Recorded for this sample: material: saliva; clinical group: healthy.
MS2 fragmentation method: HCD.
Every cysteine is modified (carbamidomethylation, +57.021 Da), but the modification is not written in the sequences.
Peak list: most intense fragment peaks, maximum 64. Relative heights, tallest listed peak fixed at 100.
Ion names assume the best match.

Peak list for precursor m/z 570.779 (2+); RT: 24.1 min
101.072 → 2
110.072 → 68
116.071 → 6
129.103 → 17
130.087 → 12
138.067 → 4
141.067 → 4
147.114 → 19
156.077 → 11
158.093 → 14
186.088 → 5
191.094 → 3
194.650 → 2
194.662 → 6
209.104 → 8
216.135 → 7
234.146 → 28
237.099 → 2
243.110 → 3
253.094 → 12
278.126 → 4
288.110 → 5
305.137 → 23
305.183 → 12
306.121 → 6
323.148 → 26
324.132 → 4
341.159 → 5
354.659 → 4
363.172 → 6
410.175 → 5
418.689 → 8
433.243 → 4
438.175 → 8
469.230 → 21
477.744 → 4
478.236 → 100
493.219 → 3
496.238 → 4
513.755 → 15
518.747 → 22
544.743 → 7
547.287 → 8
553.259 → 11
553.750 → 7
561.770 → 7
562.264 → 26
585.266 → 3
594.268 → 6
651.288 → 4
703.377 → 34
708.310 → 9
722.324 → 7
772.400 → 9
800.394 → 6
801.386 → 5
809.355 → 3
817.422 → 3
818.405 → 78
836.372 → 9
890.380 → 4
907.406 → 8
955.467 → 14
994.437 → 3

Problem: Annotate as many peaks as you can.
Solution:
m/z 101.072: imm Q
m/z 110.072: imm H
m/z 129.103: y1-18
m/z 130.087: y1-17
m/z 147.114: y1
m/z 158.093: a2
m/z 186.088: b2
m/z 209.104: internal AH
m/z 216.135: y2-18
m/z 234.146: y2
m/z 243.110: internal NQ
m/z 253.094: internal HN[Deamidated]
m/z 305.137: b3-18
m/z 305.183: y3
m/z 306.121: b3-17
m/z 323.148: b3
m/z 324.132: internal AHN[Deamidated]
m/z 354.659: b7^2
m/z 410.175: b8-17^2
m/z 418.689: b8^2
m/z 433.243: y4
m/z 438.175: b4
m/z 469.230: y9-18^2
m/z 478.236: y9^2
m/z 513.755: y10^2
m/z 547.287: y5
m/z 561.770: p-18^2
m/z 562.264: p-17^2
m/z 594.268: b6
m/z 703.377: y7
m/z 708.310: b7
m/z 800.394: y8-18
m/z 801.386: y8-17
m/z 818.405: y8
m/z 836.372: b8
m/z 890.380: b9-17
m/z 907.406: b9
m/z 955.467: y9
m/z 994.437: b10

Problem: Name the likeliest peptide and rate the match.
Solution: NAHN[Deamidated]GVNQASK
Match probability: 99%
Could also be: -

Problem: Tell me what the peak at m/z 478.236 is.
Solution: The m/z 478.236 peak is y9^2, meaning the last 9 residues (HNGVNQASK), charge 2+.

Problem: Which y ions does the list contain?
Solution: y1, y2, y3, y4, y5, y7, y8, y9 and y10.

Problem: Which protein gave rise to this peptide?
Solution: Suprabasin (SBSN, Q6UWP8), residues 529 to 539.